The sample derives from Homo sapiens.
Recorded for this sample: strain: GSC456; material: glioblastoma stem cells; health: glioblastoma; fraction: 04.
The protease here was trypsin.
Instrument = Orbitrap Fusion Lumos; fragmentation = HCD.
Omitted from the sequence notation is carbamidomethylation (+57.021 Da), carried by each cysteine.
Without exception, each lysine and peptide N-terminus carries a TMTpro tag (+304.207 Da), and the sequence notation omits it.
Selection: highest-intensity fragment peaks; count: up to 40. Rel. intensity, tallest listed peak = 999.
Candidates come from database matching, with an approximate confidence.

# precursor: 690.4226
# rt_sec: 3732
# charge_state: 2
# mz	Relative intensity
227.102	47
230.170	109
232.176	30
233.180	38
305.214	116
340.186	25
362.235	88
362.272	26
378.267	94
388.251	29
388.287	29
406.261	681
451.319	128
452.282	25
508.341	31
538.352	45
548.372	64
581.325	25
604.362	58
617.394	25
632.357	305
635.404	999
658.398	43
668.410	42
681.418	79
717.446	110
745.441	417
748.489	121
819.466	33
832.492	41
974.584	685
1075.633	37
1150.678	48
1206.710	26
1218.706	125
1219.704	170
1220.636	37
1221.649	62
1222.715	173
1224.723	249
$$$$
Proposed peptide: TPEIPSK [50%] or TPELPSK [50%]
Observed mass: 1378.831 Da
Matched peaks under the best match: 451.319: y1 | 538.352: y2 | 635.404: y3 | 748.489: y4 | 974.584: y6 | 406.261: b1 | 632.357: b3 | 745.441: b4 | 617.394: y3-H2O | 378.267: a1 | 604.362: a3 | 717.446: a4 | 681.418: precursor-H2O 2+ | 227.102: internal PE | 340.186: internal PEI | 305.214: cleaved tag